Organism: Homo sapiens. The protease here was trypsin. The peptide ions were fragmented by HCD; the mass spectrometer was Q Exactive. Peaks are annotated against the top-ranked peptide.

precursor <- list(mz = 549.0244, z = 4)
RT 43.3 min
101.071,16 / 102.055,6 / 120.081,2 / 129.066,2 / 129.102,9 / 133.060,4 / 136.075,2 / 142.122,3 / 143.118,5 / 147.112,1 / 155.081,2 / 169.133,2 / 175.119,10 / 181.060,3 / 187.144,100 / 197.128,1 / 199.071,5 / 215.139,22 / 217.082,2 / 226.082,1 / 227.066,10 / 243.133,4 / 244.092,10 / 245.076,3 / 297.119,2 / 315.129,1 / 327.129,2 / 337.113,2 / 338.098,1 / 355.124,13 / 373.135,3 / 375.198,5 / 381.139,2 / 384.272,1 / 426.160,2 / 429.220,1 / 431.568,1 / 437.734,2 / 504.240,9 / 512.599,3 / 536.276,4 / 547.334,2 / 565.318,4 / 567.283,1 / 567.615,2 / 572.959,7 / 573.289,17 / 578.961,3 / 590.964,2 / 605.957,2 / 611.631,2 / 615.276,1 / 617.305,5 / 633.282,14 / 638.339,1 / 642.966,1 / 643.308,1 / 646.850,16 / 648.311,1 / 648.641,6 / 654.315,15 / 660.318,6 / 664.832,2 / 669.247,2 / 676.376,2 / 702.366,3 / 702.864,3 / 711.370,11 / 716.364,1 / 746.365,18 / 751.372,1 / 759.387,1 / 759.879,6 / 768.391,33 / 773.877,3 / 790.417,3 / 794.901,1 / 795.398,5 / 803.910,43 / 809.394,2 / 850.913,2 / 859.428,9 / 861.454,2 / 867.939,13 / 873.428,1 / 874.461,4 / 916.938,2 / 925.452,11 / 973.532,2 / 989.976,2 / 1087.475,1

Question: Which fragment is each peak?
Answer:
175.119,y1 +R
375.198,y3 +AQ(+0.98)
504.240,y4 +E
633.282,y5 +E
746.365,y6 +L
874.461,y7 +K
437.734,y7^2+
973.532,y8 +V
565.318,y9^2+ +R
646.850,y10^2+ +Y
431.568,y10^3+
711.370,y11^2+ +E
768.391,y12^2+ +N
512.599,y12^3+
803.910,y13^2+ +A
536.276,y13^3+
867.939,y14^2+ +Q
578.961,y14^3+
925.452,y15^2+ +D
617.305,y15^3+
989.976,y16^2+ +E
215.139,b2 +TL
660.318,b11^2+
615.276,y5-18
429.220,y7-17^2+
638.339,y10-17^2+
702.366,y11-18^2+
702.864,y11-17^2+
759.387,y12-18^2+
759.879,y12-17^2+
794.901,y13-18^2+
795.398,y13-17^2+
859.428,y14-17^2+
916.938,y15-17^2+
197.128,b2-18
187.144,a2
217.082,int(ED-28)
227.066,int(ED-18)
243.133,int(LE)
244.092,int(DQ)
245.076,int(ED)
315.129,int(DQA)
355.124,int(EDQ-18)
373.135,int(EDQ)
384.272,int(RVK)
547.334,int(YRVK)
101.071,imm(Q)
102.055,imm(E)
136.075,imm(Y)

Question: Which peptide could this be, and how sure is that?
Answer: TLEDQANEYRVKLEEAQ(+0.98)R, very strong, 98%

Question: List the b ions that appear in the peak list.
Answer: b2 and b11.

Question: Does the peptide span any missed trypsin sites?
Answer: Missed cleavage count: 2; located after R10 and K12.

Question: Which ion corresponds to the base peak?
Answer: m/z 187.144 represents a2, namely the first 2 residues (TL), charge 1+, minus CO.